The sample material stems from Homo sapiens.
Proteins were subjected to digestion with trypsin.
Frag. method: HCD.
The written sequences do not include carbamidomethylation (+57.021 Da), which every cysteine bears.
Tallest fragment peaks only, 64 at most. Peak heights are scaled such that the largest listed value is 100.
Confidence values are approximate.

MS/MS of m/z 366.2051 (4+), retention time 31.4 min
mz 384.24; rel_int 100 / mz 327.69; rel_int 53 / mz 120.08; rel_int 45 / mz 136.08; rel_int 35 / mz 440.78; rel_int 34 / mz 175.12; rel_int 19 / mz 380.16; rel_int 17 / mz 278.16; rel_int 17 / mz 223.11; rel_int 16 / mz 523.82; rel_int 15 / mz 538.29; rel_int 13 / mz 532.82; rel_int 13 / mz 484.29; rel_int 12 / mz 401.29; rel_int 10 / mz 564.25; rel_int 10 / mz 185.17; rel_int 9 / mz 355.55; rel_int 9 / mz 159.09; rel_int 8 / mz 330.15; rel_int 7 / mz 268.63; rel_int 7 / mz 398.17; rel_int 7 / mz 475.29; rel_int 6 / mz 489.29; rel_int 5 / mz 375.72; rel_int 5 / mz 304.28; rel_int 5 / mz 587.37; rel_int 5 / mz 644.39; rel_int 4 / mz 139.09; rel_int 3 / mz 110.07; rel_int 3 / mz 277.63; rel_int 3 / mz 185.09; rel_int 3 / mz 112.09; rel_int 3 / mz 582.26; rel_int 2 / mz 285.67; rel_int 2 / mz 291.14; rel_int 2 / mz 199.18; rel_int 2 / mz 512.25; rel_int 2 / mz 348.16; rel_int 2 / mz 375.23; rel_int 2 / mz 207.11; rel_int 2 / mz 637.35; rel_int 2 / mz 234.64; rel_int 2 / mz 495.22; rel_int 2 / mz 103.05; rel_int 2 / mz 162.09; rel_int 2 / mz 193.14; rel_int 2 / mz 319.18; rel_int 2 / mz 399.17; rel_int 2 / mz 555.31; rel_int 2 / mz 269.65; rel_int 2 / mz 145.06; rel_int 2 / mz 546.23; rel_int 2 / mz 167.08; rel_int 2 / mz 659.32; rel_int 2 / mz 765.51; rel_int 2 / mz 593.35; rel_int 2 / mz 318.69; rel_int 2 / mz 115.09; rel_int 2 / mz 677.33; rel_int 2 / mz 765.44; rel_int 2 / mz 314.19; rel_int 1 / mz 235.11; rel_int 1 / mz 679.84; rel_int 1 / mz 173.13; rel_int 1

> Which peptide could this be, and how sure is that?
FSYPSLLVSHRR
ID confidence: very strong

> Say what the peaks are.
[(110.07, "imm H"), (112.09, "imm R-NH3"), (120.08, "imm F"), (136.08, "imm Y"), (167.08, "internal PS-H2O"), (175.12, "y1"), (185.09, "internal PS"), (207.11, "a2"), (234.64, "y3++"), (235.11, "b2"), (269.65, "y4-NH3++"), (278.16, "y4++"), (314.19, "y2-NH3"), (318.69, "y5-H2O++"), (319.18, "y5-NH3++"), (327.69, "y5++"), (330.15, "internal SYP-H2O"), (348.16, "internal SYP"), (355.55, "y9+++"), (375.23, "y6-H2O++"), (375.72, "y6-NH3++"), (380.16, "b3-H2O"), (384.24, "y6++"), (398.17, "b3"), (440.78, "y7++"), (475.29, "y8-H2O++"), (484.29, "y8++"), (495.22, "b4"), (523.82, "y9-H2O++"), (532.82, "y9++"), (538.29, "y4-NH3"), (555.31, "y4"), (564.25, "b5-H2O"), (582.26, "b5"), (637.35, "y5-NH3"), (677.33, "b6-H2O")]

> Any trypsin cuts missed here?
The missed-cleavage count is 1, with no cut after R11.

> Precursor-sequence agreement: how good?
Theory gives m/z 366.2045; the error is then +1.7 ppm.